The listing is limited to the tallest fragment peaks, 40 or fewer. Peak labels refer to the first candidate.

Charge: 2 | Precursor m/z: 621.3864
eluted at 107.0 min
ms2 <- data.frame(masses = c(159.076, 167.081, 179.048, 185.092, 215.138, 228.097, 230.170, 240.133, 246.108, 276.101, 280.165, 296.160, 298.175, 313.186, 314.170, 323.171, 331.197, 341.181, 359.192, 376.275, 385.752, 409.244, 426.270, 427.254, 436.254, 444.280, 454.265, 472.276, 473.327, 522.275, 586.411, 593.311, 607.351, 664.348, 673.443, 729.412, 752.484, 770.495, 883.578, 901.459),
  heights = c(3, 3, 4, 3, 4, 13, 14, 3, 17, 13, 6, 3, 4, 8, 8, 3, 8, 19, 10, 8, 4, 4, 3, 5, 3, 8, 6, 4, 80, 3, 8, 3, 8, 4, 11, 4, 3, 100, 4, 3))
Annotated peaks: 376.275 [y1], 473.327 [y2], 586.411 [y3], 673.443 [y4], 770.495 [y5], 385.752 [y5^2], 883.578 [y6], 159.076 [b2], 246.108 [b3], 359.192 [b4], 472.276 [b5], 752.484 [y5-H2O], 228.097 [b3-H2O], 341.181 [b4-H2O], 454.265 [b5-H2O], 331.197 [a4], 444.280 [a5], 167.081 [internal-PS-H2O], 185.092 [internal-PS], 280.165 [internal-LPS-H2O], 298.175 [internal-LPS], 230.170 [tag ion]
Putative IDs:
1) TGSLLPSLPK(+229.16)	99%
PTMs: a TMT 6/10/11-plex tag on K10; Theoretical neutral mass: 1240.7594 Da; Bonds covered: 8 of 9; Protein: EGF-like domain-containing protein (LRP2, A0ABI8A380); Protein positions: 4448-4457; Measured neutral mass: 1240.758 Da; Order not fixed by the main ion series: T1-G2

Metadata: The sample was obtained from Felis catus. Recorded for this sample: material: kidney cortex. Protease: trypsin. Data were collected on Orbitrap Fusion Lumos.